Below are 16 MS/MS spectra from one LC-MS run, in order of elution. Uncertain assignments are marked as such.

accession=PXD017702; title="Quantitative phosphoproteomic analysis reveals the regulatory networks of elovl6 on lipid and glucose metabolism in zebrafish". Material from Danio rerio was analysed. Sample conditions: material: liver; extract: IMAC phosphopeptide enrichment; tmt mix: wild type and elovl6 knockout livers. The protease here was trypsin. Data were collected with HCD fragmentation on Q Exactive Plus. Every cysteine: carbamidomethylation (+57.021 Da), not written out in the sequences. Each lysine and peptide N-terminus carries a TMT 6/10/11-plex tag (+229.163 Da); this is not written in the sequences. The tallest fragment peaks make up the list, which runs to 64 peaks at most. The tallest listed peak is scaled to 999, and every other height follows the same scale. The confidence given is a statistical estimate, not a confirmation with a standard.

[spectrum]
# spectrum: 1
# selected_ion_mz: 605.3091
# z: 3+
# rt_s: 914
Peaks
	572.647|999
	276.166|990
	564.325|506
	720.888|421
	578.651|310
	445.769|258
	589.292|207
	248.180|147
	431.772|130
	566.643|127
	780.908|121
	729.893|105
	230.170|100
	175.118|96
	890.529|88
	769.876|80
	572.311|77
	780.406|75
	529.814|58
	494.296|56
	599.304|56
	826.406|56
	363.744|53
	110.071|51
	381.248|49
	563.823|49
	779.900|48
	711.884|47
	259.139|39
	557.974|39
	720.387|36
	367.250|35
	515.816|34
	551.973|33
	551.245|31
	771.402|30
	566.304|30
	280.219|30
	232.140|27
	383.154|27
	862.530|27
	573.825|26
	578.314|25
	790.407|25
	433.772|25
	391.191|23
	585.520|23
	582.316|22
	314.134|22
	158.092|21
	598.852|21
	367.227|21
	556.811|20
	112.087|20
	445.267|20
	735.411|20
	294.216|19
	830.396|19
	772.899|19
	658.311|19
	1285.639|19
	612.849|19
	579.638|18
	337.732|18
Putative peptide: KSSEPAS(+79.97)PTDTR
How sure: 99%
Mods: phosphorylation on S7 | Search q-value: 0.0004 | Protein's organism: Danio rerio | Neutral mass: 1812.905 Da | Order not fixed by the main ion series: P8-T9
Peak identities: 112.09 R-NH3 immonium, 158.09 y1-NH3, 175.12 y1, 230.17 cleaved tag, 259.14 y2-NH3, 276.17 y2, 294.22 b1²⁺, 314.13 int SEP, 337.73 b2²⁺, 381.25 b3²⁺, 391.19 y3, 445.77 b4²⁺, 494.30 b5²⁺, 529.81 b6²⁺, 564.33 b7-H3PO4²⁺, 572.65 prec-H3PO4³⁺, 589.29 y5, 599.30 prec-H2O³⁺, 612.85 b8-H3PO4²⁺, 658.31 y6-H3PO4, 720.89 b10-H3PO4²⁺, 769.88 b10²⁺, 826.41 y8-H3PO4, 890.53 b4

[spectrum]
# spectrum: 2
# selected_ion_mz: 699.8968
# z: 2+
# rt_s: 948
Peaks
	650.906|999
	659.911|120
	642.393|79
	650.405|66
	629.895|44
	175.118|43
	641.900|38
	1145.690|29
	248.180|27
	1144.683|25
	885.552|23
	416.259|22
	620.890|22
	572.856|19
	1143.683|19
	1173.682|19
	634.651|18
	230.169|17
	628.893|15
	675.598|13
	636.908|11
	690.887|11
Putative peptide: NTKT(+79.97)LQR
How sure: 55%
Lower-ranked matches: NT(+79.97)KTLQR, 35%
The fragments leave the site open.
Neutral mass: 1397.779 Da
Peak identities for the leading candidate: 175.12 y1, 230.17 cleaved tag, 416.26 y3, 650.91 prec-H3PO4²⁺, 690.89 prec-H2O²⁺, 885.55 b4-H3PO4

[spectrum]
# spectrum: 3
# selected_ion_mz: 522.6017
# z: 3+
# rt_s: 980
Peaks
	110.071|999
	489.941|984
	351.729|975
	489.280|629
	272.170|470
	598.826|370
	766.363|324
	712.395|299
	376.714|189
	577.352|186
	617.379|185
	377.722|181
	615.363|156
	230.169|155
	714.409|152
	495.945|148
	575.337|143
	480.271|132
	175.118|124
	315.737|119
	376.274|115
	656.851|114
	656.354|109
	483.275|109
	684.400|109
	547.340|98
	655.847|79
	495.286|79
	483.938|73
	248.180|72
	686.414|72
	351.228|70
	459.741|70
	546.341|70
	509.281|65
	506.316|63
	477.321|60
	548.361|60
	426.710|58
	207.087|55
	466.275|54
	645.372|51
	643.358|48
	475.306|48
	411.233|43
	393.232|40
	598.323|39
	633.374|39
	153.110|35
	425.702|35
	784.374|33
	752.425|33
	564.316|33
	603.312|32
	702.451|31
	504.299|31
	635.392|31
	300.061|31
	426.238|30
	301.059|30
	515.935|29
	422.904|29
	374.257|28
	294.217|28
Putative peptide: KDPCPAS(+79.97)PR
How sure: 99%
Mods: phosphorylation on S7 | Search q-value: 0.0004 | Protein's organism: Danio rerio | Neutral mass: 1564.783 Da | Order not fixed by the main ion series: P3-C4, P5-A6
Peak identities: 175.12 y1, 230.17 cleaved tag, 272.17 y2, 294.22 b1²⁺, 351.73 b2²⁺, 480.27 b4²⁺, 489.94 prec-H3PO4³⁺, 509.28 y5-H3PO4, 564.32 b6²⁺, 598.83 b7-H3PO4²⁺, 702.45 b2, 766.36 y7-H3PO4

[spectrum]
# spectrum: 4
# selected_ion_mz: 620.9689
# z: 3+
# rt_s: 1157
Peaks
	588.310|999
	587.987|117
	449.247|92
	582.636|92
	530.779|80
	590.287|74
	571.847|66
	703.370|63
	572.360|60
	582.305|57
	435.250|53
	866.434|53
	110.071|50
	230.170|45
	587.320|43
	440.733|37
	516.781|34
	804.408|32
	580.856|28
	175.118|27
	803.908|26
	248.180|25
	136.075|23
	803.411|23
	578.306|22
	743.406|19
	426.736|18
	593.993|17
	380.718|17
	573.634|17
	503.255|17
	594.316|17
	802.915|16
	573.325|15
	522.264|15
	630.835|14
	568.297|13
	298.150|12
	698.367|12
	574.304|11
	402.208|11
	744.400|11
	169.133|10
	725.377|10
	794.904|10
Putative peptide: RYPGGHYLSTS(+79.97)ASR
How sure: 45%
Lower-ranked matches: RYPGGHYLSTSAS(+79.97)R, 45%
The fragments leave the site open.
Protein's organism: Danio rerio | Neutral mass: 1859.885 Da
Peak identities for the leading candidate: 110.07 H immonium, 136.08 Y immonium, 175.12 y1, 230.17 cleaved tag, 380.72 b5²⁺, 402.21 y4-H3PO4, 440.73 b6-NH3²⁺, 449.25 b6²⁺, 503.26 y5-H3PO4, 522.26 b7-NH3²⁺, 530.78 b7²⁺, 587.32 b8²⁺, 588.31 prec-H3PO4³⁺, 590.29 y6-H3PO4, 630.84 b9²⁺, 703.37 y7-H3PO4, 743.41 b5-NH3, 794.90 b13-H3PO4²⁺, 866.43 y8-H3PO4

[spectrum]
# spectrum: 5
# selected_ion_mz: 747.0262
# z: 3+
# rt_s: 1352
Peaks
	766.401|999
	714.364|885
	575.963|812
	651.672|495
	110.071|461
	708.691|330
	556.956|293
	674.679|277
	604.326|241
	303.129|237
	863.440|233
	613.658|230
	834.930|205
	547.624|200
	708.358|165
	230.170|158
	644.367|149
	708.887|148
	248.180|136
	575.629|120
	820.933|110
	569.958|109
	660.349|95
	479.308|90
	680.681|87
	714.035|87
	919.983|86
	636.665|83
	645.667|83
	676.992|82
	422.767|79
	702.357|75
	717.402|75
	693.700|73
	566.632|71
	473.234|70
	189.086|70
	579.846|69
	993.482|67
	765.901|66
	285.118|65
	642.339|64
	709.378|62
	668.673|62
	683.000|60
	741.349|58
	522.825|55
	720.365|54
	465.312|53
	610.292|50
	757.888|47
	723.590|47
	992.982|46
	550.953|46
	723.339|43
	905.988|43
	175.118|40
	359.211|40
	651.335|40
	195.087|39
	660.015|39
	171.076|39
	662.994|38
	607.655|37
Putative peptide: EKQLSNEEDHGLNS(+79.97)T
How sure: 95%
Lower-ranked matches: EKQLSNEEDHGLNST(+79.97), 5%
The fragments leave the site open.
Mods: phosphorylation on S14 | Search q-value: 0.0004 | Protein's organism: Danio rerio | Neutral mass: 2238.057 Da | Order not fixed by the main ion series: K2-Q3, N13-T15
Peak identities for the leading candidate: 110.07 H immonium, 189.09 y2-H3PO4, 195.09 int HG, 230.17 cleaved tag, 303.13 y3-H3PO4, 359.21 b1, 422.77 b3²⁺, 473.23 y5-H3PO4, 479.31 b4²⁺, 522.83 b5²⁺, 579.85 b6²⁺, 610.29 y6-H3PO4, 644.37 b7²⁺, 708.89 b8²⁺, 714.36 prec-H3PO4³⁺, 741.35 prec-NH3³⁺, 757.89 b9-NH3²⁺, 766.40 b9²⁺, 834.93 b10²⁺, 863.44 b11²⁺, 919.98 b12²⁺

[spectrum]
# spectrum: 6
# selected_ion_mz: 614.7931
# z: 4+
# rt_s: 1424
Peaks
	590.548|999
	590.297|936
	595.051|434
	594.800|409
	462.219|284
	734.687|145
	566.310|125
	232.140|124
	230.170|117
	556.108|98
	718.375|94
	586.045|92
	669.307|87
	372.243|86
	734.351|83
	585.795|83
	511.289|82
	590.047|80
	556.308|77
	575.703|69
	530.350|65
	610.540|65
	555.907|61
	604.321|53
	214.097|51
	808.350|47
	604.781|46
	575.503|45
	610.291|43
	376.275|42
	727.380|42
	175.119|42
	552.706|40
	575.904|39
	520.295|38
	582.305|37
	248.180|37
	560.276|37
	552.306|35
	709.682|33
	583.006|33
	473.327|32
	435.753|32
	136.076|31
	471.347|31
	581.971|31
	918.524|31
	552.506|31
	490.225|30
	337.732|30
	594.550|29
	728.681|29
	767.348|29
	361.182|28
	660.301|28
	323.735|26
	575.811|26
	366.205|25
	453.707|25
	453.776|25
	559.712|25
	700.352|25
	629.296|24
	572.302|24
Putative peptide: SKS(+79.97)YDEGLDNYREEGR
How sure: 75%
Lower-ranked matches: S(+79.97)KSYDEGLDNYREEGR, 20%
The fragments leave the site open.
Protein's organism: Danio rerio | Neutral mass: 2455.143 Da
Peak identities for the leading candidate: 136.08 Y immonium, 175.12 y1, 230.17 cleaved tag, 232.14 y2, 337.73 b2²⁺, 361.18 y3, 372.24 b3-H3PO4²⁺, 453.71 y7-NH3²⁺, 453.78 b4-H3PO4²⁺, 462.22 y7²⁺, 490.23 y4, 511.29 b5-H3PO4²⁺, 560.28 b5²⁺, 575.81 b6-H3PO4²⁺, 590.30 prec-H3PO4⁴⁺, 590.55 prec-H3PO4⁴⁺ isotope, 604.32 b7-H3PO4²⁺, 604.78 y10²⁺, 610.29 prec-H2O⁴⁺, 610.54 prec-NH3⁴⁺, 629.30 y5-NH3, 660.30 y11-H2O²⁺, 669.31 y11²⁺, 718.38 b9-H3PO4²⁺, 808.35 y13²⁺

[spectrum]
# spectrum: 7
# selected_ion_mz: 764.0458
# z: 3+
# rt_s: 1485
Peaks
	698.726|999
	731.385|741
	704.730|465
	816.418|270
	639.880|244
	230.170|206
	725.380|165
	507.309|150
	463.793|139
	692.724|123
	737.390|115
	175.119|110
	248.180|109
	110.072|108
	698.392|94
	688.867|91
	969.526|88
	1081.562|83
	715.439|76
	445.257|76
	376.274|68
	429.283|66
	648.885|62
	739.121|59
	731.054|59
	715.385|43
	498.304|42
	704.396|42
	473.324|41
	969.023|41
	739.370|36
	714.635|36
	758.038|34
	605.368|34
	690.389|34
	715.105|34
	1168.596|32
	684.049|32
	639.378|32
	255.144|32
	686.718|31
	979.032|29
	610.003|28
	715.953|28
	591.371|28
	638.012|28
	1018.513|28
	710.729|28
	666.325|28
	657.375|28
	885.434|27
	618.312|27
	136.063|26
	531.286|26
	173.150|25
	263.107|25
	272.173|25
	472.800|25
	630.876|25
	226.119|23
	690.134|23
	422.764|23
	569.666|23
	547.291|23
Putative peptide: GGGVKS(+79.97)SPVS(+79.97)PTSTTGPR
How sure: 75%
Lower-ranked matches: GGGVKSS(+79.97)PVS(+79.97)PTSTTGPR, 25%
The fragments leave the site open.
Protein's organism: Danio rerio | Neutral mass: 2289.116 Da
Peak identities for the leading candidate: 175.12 y1, 230.17 cleaved tag, 255.14 y2-NH3, 272.17 y2, 429.28 b5²⁺, 463.79 b6-H3PO4²⁺, 507.31 b7-H3PO4²⁺, 531.29 y5, 547.29 b7-H2O²⁺, 605.37 b9-H3PO4²⁺, 618.31 y6, 688.87 b10-H3PO4²⁺, 731.39 prec-H3PO4³⁺, 737.39 b11-H3PO4²⁺, 758.04 prec-H2O³⁺, 816.42 y8, 885.43 y9-H3PO4, 1081.56 y11-H3PO4, 1168.60 y12-H3PO4

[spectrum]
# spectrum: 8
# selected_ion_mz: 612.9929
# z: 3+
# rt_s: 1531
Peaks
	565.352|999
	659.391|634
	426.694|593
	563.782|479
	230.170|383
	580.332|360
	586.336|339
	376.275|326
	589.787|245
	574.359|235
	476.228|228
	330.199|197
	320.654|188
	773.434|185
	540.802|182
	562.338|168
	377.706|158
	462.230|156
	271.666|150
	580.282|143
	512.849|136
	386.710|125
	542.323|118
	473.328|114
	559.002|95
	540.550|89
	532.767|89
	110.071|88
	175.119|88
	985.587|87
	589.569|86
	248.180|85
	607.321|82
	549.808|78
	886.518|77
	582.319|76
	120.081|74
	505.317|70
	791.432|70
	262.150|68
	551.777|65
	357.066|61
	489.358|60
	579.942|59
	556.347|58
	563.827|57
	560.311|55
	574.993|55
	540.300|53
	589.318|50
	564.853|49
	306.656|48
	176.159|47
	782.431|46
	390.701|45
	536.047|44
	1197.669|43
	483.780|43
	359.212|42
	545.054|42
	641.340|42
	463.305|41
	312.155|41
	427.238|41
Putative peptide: SRS(+79.97)PDVLNPGEK
How sure: 70%
Lower-ranked matches: S(+79.97)RSPDVLNPGEK, 25%
The fragments leave the site open.
Protein's organism: Danio rerio | Neutral mass: 1835.957 Da
Peak identities for the leading candidate: 230.17 cleaved tag, 271.67 b3-H3PO4²⁺, 312.16 int PDV, 320.65 b3²⁺, 330.20 y4²⁺, 376.28 y1, 377.71 b5-H3PO4²⁺, 426.69 b5²⁺, 427.24 b6-H3PO4²⁺, 476.23 b6²⁺, 483.78 b7-H3PO4²⁺, 505.32 y2, 532.77 b7²⁺, 540.80 b8-H3PO4²⁺, 542.32 b3-H3PO4, 562.34 y3, 580.33 prec-H3PO4³⁺, 589.79 b8²⁺, 607.32 prec-NH3³⁺, 659.39 y4, 773.43 y5, 886.52 y6, 985.59 y7, 1197.67 y9

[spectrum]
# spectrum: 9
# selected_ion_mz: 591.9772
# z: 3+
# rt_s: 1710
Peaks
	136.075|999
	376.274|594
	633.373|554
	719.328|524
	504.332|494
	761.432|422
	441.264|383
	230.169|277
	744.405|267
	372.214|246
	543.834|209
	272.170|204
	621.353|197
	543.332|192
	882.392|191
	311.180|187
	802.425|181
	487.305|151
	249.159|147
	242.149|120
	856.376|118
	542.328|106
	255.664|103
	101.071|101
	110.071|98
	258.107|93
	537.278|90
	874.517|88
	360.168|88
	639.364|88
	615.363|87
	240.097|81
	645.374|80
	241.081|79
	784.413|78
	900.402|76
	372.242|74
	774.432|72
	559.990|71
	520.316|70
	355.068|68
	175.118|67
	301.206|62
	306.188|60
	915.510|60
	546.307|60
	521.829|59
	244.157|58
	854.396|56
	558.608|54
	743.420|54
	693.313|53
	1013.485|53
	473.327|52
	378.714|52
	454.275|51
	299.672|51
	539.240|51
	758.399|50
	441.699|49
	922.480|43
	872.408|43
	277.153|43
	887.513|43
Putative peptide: AAS(+79.97)PTYIQEQK
How sure: 99%
Mods: phosphorylation on S3 | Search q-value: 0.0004 | Protein's organism: Danio rerio | Neutral mass: 1772.910 Da | Order not fixed by the main ion series: P4-Y6
Peak identities: 101.07 Q immonium, 136.08 Y immonium, 230.17 cleaved tag, 240.10 int QE-H2O, 242.15 int IQ, 244.16 y2-NH3²⁺, 249.16 int YI-CO, 258.11 int QE, 277.15 int YI, 301.21 b1, 372.21 y4-H2O²⁺, 372.24 b2, 376.27 y1, 441.26 b3-H3PO4, 487.31 y2-NH3, 504.33 y2, 539.24 b3, 615.36 y3-H2O, 633.37 y3, 639.36 b5-H3PO4, 719.33 b5-H2O, 743.42 y4-H2O, 744.41 y4-NH3, 761.43 y4, 802.43 b6-H3PO4, 872.41 a6, 874.52 y5, 882.39 b6-H2O, 900.40 b6, 915.51 b7-H3PO4, 1013.49 b7

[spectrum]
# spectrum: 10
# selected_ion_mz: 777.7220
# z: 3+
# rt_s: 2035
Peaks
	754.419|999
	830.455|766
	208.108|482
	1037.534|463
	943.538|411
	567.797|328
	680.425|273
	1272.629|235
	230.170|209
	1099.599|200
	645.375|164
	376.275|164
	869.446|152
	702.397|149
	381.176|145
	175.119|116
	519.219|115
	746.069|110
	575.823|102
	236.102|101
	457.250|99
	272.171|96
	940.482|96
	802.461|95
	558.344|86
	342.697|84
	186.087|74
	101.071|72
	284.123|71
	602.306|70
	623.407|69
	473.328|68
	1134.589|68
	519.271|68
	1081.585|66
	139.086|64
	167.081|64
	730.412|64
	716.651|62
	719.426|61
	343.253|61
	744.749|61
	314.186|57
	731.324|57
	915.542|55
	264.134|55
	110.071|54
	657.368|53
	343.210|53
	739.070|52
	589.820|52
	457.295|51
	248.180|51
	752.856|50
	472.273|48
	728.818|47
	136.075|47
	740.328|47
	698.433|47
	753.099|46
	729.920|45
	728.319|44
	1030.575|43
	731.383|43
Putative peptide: LNTSGQLSS(+79.97)PPADPTVNAPR
How sure: 98%
Mods: phosphorylation on S9 | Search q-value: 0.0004 | Protein's organism: Danio rerio | Neutral mass: 2330.144 Da | Order not fixed by the main ion series: T15-V16
Peak identities: 101.07 Q immonium, 175.12 y1, 186.09 int GQ, 230.17 cleaved tag, 272.17 y2, 284.12 int PAD, 343.21 y3, 343.25 b1, 381.18 int PPAD, 457.25 y4, 457.30 b2, 519.27 y10²⁺, 558.34 b3, 567.80 y11²⁺, 602.31 y12-H3PO4²⁺, 645.38 b4, 657.37 y6, 702.40 b5, 754.42 y7, 802.46 a6, 830.46 b6, 869.45 y8, 915.54 a7, 940.48 y9, 943.54 b7, 1030.58 b8, 1037.53 y10, 1099.60 b9-H3PO4, 1134.59 y11

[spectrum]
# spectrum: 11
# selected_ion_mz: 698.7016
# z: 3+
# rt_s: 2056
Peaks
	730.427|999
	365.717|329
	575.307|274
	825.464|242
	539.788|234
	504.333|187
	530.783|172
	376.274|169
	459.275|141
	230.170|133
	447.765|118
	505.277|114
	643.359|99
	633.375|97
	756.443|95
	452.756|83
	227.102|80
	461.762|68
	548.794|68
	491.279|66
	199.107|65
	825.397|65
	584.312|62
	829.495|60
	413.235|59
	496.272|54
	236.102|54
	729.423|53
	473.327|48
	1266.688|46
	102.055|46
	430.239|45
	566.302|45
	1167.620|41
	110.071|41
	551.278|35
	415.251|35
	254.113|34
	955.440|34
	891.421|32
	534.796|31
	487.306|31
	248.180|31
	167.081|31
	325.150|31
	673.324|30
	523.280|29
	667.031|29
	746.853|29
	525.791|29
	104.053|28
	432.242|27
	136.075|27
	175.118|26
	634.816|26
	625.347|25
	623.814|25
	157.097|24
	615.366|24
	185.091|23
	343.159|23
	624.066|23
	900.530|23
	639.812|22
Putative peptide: AGTPSLS(+79.97)PSSAVPEQK
How sure: 99%
Mods: phosphorylation on S7 | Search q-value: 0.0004 | Protein's organism: Danio rerio | Neutral mass: 2093.083 Da | Order not fixed by the main ion series: A1-T3, P4-S5, S7-S10
Peak identities: 102.06 E immonium, 157.10 int PS-CO, 167.08 int PS-H2O, 185.09 int PS, 199.11 int TP, 227.10 int PE, 230.17 cleaved tag, 343.16 int GTPS, 365.72 y4²⁺, 376.27 y1, 415.25 y5²⁺, 459.28 b3, 487.31 y2-NH3, 504.33 y2, 615.37 y3-H2O, 625.35 b5-H2O, 633.38 y3, 643.36 b5, 730.43 y4, 756.44 b6, 825.46 b7-H3PO4, 829.50 y5, 900.53 y6, 1167.62 b11-H3PO4, 1266.69 b12-H3PO4

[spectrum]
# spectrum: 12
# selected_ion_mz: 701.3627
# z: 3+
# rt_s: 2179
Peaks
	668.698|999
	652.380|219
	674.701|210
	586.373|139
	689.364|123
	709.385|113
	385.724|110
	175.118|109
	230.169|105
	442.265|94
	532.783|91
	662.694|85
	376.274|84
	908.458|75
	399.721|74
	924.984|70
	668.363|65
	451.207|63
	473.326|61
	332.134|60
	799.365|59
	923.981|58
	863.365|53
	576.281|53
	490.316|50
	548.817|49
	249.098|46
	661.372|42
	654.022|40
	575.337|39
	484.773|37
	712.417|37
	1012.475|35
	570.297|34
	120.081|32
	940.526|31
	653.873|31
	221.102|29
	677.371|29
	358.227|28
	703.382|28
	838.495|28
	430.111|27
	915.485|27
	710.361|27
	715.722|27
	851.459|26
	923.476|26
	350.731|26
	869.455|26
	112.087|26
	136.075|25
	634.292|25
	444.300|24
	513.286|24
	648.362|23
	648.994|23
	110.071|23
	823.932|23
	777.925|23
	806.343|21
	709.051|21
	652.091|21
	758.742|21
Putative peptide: QAS(+79.97)TLIDRPTPYFQR
How sure: 60%
Lower-ranked matches: QAST(+79.97)LIDRPTPYFQR, 40%
The fragments leave the site open.
Protein's organism: Danio rerio | Neutral mass: 2101.066 Da
Peak identities for the leading candidate: 112.09 R-NH3 immonium, 120.08 F immonium, 136.08 Y immonium, 175.12 y1, 230.17 cleaved tag, 358.23 b1, 532.78 y8²⁺, 548.82 b8-H3PO4²⁺, 668.70 prec-H3PO4³⁺, 703.38 y11²⁺, 710.36 y5, 712.42 b5-H3PO4, 777.93 b12-H3PO4²⁺, 823.93 y14-H3PO4²⁺, 851.46 b13-H3PO4²⁺, 908.46 y7, 915.49 b14-H3PO4²⁺, 923.48 b6, 940.53 b7-H3PO4

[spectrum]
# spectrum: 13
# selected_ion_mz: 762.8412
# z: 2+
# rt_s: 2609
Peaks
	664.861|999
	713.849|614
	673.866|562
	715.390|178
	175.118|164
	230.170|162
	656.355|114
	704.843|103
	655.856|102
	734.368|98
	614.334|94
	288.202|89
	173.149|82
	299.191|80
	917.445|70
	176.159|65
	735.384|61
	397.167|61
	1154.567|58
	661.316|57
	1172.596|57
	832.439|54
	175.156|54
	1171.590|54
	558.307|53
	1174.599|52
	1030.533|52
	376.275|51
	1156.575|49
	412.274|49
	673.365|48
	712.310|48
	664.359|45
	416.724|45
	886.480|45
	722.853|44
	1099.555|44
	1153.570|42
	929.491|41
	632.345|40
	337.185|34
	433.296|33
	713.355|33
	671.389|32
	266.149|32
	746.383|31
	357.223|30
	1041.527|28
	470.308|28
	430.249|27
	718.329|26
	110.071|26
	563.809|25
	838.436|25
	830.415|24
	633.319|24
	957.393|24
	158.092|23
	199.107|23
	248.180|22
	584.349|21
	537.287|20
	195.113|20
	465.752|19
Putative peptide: S(+79.97)ISDMNLS(+79.97)LR
How sure: 99%
Mods: phosphorylation on S1 and phosphorylation on S8 | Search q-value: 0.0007 | Protein's organism: Danio rerio | Neutral mass: 1523.668 Da | Order not fixed by the main ion series: I2-D4, M5-N6, L7-S8
Peak identities: 158.09 y1-NH3, 175.12 y1, 230.17 cleaved tag, 288.20 y2, 357.22 y3-H3PO4, 397.17 b1, 412.27 b2-H3PO4, 470.31 y4-H3PO4, 584.35 y5-H3PO4, 614.33 b4-H3PO4, 712.31 b4, 713.85 prec-H3PO4²⁺, 715.39 y6-H3PO4, 830.42 y7-H3PO4, 917.45 y8-H3PO4, 957.39 b6, 1030.53 y9-H3PO4

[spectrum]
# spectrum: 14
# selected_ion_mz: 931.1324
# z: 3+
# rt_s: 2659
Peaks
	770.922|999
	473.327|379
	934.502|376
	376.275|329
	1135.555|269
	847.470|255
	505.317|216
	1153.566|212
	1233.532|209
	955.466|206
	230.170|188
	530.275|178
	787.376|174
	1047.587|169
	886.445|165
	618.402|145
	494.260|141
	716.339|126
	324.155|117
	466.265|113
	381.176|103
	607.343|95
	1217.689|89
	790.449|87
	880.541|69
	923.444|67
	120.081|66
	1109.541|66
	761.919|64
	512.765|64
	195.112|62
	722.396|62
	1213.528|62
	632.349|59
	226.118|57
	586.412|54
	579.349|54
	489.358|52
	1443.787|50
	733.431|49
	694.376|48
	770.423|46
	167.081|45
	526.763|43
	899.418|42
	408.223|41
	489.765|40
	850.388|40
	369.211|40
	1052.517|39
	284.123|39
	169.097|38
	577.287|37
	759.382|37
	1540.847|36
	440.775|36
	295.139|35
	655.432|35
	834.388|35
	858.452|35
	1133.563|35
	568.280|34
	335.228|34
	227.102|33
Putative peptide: GQDGEAVS(+79.97)PTPPEGLLSGGDIEK
How sure: 99%
Mods: phosphorylation on S8 | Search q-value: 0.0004 | Protein's organism: Danio rerio | Neutral mass: 2790.375 Da | Order not fixed by the main ion series: G1-D3, G4-E5, S8-T10, P12-E13, G14-L15
Peak identities: 195.11 int PP, 227.10 int PE, 230.17 cleaved tag, 284.12 int PEG, 324.16 int PPE, 376.28 y1, 381.18 int PPEG, 494.26 int PPEGL, 505.32 y2, 530.28 b3, 607.34 int PPEGLL, 618.40 y3, 716.34 b5, 722.40 y12²⁺, 733.43 y4, 759.38 a6, 761.92 y13-H2O²⁺, 770.92 y13²⁺, 787.38 b6, 790.45 y5, 847.47 y6, 858.45 a7, 886.45 b7, 934.50 y7, 955.47 b8-H3PO4, 1047.59 y8, 1052.52 b9-H3PO4, 1153.57 b10-H3PO4, 1217.69 y10, 1233.53 b10-H2O, 1443.79 y12, 1540.85 y13

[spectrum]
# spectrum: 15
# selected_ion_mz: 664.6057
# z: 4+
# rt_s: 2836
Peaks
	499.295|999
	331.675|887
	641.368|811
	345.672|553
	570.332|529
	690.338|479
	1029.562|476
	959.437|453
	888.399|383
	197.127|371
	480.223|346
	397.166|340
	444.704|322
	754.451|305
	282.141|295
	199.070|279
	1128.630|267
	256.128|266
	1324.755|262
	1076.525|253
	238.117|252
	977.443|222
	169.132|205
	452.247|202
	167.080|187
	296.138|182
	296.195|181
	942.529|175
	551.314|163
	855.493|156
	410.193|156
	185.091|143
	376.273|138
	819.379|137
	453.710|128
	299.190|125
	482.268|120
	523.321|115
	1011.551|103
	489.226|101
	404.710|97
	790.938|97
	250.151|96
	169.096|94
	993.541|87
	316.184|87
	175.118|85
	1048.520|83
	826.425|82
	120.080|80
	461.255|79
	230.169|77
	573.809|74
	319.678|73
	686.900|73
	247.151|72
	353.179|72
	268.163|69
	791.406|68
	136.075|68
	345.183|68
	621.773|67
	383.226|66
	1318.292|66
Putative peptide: S(+79.97)PPVESAVPSAPVVSSTLAAPGLGR
How sure: 99%
Mods: phosphorylation on S1 | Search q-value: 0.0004 | Protein's organism: Danio rerio | Neutral mass: 2654.394 Da | Order not fixed by the main ion series: P2-V4, S6-A7, P9-A11, P12-V13, P21-G24
Peak identities: 167.08 int PS-H2O, 169.10 int AP, 169.13 int PV-CO, 175.12 y1, 185.09 int PS, 197.13 int PV, 230.17 cleaved tag, 238.12 int PSA-H2O, 250.15 y5²⁺, 256.13 int PSA, 268.16 int AVP, 296.20 int PVV, 353.18 int PSAP, 383.23 int PVVS, 397.17 b1, 452.25 int PSAPV, 482.27 y5-NH3, 499.30 y5, 551.31 int PSAPVV, 570.33 y6, 641.37 y7, 690.34 b4, 754.45 y8, 819.38 b5, 855.49 y9, 888.40 b6-H2O, 942.53 y10, 959.44 b7-H2O, 977.44 b7, 1011.55 y11-H2O, 1029.56 y11, 1048.52 a8, 1076.53 b8, 1128.63 y12, 1324.76 y14

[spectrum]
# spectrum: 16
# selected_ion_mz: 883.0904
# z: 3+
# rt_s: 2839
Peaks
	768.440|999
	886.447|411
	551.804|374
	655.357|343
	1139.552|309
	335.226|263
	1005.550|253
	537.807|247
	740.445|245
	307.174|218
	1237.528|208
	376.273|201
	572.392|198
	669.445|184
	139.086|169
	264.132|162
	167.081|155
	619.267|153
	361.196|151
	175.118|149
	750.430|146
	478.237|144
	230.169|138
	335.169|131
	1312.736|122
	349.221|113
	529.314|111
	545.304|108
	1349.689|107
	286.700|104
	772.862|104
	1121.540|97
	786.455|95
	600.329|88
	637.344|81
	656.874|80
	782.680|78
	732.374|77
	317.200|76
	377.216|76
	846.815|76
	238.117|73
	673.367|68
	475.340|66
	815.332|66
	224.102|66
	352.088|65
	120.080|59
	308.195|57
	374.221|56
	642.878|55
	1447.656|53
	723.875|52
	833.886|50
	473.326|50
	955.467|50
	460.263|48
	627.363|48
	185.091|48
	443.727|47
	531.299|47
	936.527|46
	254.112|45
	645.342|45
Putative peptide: SGPPSLPAS(+79.97)PPLPSS(+79.97)PGSNAVWR
How sure: 98%
Mods: phosphorylation on S9 and phosphorylation on S15 | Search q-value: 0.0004 | Protein's organism: Danio rerio | Neutral mass: 2646.249 Da | Order not fixed by the main ion series: P3-S5, P7-A8, P11-L12, P13-S15, P16-G17
Peak identities: 167.08 int PS-H2O, 175.12 y1, 185.09 int PS, 230.17 cleaved tag, 308.20 int PPL, 317.20 b1, 352.09 int PSS(+79.97), 361.20 y2, 374.22 b2, 443.73 y8²⁺, 460.26 y3, 478.24 y9-H3PO4²⁺, 531.30 y4, 619.27 y11²⁺, 627.36 a5, 637.34 b5-H2O, 645.34 y5, 655.36 b5, 723.88 y14-H3PO4²⁺, 732.37 y6, 740.45 a6, 750.43 b6-H2O, 768.44 b6, 772.86 y14²⁺, 886.45 y8, 936.53 b8, 955.47 y9-H3PO4, 1005.55 b9-H3PO4, 1139.55 y11-H3PO4, 1237.53 y11, 1312.74 b12-H3PO4, 1349.69 y13-H3PO4, 1447.66 y13